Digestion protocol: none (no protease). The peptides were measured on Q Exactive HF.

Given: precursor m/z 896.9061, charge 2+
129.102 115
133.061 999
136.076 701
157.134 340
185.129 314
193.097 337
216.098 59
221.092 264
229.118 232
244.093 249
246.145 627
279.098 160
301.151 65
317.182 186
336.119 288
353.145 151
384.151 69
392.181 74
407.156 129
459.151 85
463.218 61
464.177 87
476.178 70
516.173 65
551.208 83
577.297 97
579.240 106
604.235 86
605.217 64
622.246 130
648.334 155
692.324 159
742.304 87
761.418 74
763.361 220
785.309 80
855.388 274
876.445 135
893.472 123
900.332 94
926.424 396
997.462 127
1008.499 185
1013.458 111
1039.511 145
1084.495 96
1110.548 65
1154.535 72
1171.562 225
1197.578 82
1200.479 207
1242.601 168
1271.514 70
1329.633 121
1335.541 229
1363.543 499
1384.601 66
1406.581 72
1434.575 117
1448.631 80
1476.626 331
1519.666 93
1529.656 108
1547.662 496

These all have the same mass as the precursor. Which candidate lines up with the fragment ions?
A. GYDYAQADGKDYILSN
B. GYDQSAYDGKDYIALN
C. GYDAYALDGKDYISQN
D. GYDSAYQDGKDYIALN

Option B.

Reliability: 99%
Identified fragments:
ion	m/z
y1	133.06
immonium Y	136.08
y2	246.15
b12	1363.54
b14	1547.66
int IA-CO	157.13
a2	193.10
b13	1476.63
int IA	185.13
b3	336.12
b2	221.09
int DQ	244.09
y2-NH3	229.12
a12	1335.54
y10	1171.56
b11	1200.48
y3	317.18
y9	1008.50
y11	1242.60
int YD	279.10
y8-NH3	876.45
b6	622.25
int YDQ	407.16
y8	893.47
y12	1329.63
b14-H2O	1529.66
b8	900.33
a14	1519.67
b4	464.18
b6-H2O	604.24
b5	551.21
b7	785.31
a13	1448.63
int DYI	392.18
y10-NH3	1154.54
int DGK	301.15
b6-NH3	605.22
int DYIA	463.22
int QS	216.10